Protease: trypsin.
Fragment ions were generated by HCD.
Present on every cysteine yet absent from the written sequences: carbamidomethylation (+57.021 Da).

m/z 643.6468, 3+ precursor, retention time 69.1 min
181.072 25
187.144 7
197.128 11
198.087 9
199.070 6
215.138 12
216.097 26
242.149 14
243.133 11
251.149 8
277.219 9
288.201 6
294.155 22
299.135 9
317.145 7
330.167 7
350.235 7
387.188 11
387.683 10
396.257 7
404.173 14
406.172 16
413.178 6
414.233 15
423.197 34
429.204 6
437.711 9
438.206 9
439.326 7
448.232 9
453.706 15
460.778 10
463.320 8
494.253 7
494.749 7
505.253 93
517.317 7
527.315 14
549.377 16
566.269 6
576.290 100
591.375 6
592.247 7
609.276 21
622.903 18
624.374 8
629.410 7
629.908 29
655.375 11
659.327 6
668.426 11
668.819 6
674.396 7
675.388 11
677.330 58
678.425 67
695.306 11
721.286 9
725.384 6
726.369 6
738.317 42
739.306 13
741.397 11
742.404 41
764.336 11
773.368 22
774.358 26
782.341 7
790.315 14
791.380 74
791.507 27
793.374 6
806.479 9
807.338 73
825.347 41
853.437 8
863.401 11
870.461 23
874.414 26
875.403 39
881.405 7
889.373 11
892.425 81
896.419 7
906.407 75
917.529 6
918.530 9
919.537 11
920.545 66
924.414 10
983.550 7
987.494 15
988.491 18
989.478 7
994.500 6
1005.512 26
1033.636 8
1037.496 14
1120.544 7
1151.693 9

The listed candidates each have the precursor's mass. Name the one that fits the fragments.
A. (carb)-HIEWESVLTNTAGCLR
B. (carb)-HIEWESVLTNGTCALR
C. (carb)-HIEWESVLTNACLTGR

A

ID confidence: 99%
Peak assignments:
288.201  y2 +LR
448.232  y3 +C
505.253  y4 +G
576.290  y5 +A
791.380  y7 +NT
892.425  y8 +T
1005.512  y9 +L
181.072  b1 +(carb)-H
294.155  b2 +I
423.197  b3 +E
609.276  b4 +W
738.317  b5 +E
825.347  b6 +S
413.178  b6^2
924.414  b7 +V
1037.496  b8 +L
659.327  y6-H2O
330.167  y6-H2O^2
773.368  y7-H2O
774.358  y7-NH3
387.188  y7-H2O^2
387.683  y7-NH3^2
874.414  y8-H2O
875.403  y8-NH3
437.711  y8-H2O^2
438.206  y8-NH3^2
987.494  y9-H2O
988.491  y9-NH3
494.253  y9-H2O^2
494.749  y9-NH3^2
807.338  b6-H2O
404.173  b6-H2O^2
906.407  b7-H2O
453.706  b7-H2O^2
1120.544  b9-H2O
896.419  a7
187.144  int LT-CO
197.128  int LT-H2O
198.087  int TN-H2O
215.138  int LT
216.097  int TN
243.133  int IE
299.135  int TNT-H2O
317.145  int TNT